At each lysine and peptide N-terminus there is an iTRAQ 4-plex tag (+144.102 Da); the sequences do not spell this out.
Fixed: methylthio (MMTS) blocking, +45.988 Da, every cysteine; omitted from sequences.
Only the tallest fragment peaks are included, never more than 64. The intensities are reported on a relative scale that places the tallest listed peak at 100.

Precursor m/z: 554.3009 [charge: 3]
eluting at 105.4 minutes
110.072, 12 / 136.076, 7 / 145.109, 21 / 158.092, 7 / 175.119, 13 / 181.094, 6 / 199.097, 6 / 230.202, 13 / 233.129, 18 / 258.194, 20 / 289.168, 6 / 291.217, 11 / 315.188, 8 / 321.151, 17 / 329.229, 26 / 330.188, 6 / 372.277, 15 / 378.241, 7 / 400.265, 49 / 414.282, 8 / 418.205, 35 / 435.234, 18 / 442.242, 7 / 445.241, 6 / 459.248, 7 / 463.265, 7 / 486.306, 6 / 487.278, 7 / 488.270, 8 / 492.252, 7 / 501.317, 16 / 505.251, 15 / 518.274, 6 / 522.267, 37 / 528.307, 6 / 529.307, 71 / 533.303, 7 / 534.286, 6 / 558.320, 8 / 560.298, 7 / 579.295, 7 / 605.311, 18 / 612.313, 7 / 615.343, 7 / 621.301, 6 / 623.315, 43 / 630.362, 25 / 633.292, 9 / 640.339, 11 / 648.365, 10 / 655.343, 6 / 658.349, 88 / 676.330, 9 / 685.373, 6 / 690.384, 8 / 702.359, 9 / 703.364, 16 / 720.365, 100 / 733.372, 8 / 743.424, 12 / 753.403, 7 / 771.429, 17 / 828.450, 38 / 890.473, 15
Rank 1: LAAEELGLPTSPYR
Chance of being right: 99%
Chemical formula: C72[13C]3H121N18[15N]O23
Error: -8.7 ppm
Matched intensity: 66%
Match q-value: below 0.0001
From protein: Formate-dependent phosphoribosylglycinamide formyltransferase (purT, A0A2W1K090)
Observed mass: 1659.881 Da
Stretches of unproven order: P12-Y13
Matched peaks:
Imm-Y 136.08
cleaved tag 145.11
y1-NH3+ 158.09
y1+ 175.12
a1+ 230.20
b1+ 258.19
y2-NH3+ 321.15
b2+ 329.23
a3+ 372.28
b3+ 400.27
y3-NH3+ 418.21
y3+ 435.23
y4+ 522.27
b4+ 529.31
y5-H2O+ 605.31
y5+ 623.32
b5-H2O+ 640.34
b5+ 658.35
y13++ 702.36
y6+ 720.37
b6+ 771.43
b7+ 828.45
y8+ 890.47

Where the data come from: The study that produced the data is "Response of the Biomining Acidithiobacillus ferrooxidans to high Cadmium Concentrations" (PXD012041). organism=Acidithiobacillus ferrooxidans ATCC 53993. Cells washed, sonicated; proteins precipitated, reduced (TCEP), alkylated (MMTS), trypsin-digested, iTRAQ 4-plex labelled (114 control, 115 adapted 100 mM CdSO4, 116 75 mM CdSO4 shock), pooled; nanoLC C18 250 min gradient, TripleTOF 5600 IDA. Experimental condition: strain: ATCC 53993; material: cells; itraq mix: control (114), adapted to 100 mM CdSO4 (115), 60 min shock in 75 mM CdSO4 (116). The protease here was trypsin. The data come from TripleTOF 5600.